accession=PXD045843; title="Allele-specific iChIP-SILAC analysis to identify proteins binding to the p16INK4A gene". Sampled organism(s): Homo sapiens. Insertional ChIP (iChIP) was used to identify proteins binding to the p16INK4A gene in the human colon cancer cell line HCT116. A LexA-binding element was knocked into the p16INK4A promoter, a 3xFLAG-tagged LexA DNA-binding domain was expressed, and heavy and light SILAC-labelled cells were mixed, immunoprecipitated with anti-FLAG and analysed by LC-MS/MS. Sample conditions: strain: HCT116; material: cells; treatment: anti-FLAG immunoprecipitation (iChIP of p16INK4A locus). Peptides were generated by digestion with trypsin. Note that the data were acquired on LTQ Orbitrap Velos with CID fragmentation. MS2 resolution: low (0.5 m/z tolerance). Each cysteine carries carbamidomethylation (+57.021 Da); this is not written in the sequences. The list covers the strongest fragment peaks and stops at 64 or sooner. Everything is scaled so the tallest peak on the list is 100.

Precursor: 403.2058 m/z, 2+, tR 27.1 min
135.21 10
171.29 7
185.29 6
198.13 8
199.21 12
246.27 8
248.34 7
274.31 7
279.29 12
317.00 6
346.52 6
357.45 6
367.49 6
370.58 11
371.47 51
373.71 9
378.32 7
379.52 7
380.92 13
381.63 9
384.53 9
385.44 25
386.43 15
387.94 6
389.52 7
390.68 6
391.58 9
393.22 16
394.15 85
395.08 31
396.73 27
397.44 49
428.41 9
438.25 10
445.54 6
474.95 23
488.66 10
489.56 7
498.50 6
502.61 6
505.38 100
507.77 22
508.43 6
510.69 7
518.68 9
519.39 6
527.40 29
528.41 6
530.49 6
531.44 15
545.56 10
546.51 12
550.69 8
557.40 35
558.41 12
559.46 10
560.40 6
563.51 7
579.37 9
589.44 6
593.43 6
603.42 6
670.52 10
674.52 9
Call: MAAPM(ox)LR, leaning
Neutral mass: 804.397 Da
Assigned peaks: y6 = 674.52, b3 = 274.31, a3 = 246.27, precursor-18^2+ = 394.15